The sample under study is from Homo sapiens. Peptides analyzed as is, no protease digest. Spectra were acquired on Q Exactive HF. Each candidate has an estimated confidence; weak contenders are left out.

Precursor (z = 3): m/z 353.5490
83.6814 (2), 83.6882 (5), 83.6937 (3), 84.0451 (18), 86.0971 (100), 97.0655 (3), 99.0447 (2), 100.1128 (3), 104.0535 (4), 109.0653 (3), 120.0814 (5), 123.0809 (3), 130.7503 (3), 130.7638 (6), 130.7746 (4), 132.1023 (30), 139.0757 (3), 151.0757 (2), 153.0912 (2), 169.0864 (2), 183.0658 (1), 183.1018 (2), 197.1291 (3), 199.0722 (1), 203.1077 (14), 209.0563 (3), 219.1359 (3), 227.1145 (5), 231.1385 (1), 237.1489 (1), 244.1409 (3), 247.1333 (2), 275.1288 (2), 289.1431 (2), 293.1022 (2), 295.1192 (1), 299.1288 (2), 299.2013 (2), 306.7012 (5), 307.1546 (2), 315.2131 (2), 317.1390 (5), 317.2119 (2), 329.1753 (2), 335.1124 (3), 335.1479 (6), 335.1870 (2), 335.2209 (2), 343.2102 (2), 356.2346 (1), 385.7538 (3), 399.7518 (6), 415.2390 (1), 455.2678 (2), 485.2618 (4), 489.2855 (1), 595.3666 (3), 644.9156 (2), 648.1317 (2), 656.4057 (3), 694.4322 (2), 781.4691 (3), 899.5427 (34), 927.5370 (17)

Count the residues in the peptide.
A total of 9 residues.

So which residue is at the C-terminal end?
Leucine or isoleucine, written L/I.

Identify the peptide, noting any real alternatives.
SRVIRVSEL (0.99)

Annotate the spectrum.
84.0451 is E-H2O immonium, 86.0971 is L/I immonium, 132.1023 is y1+, 227.1145 is b2-NH3+, 244.1409 is b2+, 306.7012 is b5++, 315.2131 is a3+, 343.2102 is b3+, 356.2346 is b6++, 399.7518 is b7++, 455.2678 is b8-H2O++, 595.3666 is b5-NH3+, 694.4322 is b6-NH3+, 781.4691 is b7-NH3+, 899.5427 is a8+, 927.5370 is b8+

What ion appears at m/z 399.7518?
The ion b7++ accounts for m/z 399.7518: the first 7 residues (SRVIRVS), charge 2+.

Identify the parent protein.
Kinesin-like protein KIF20B (KIF20B, Q96Q89), residues 368 to 376.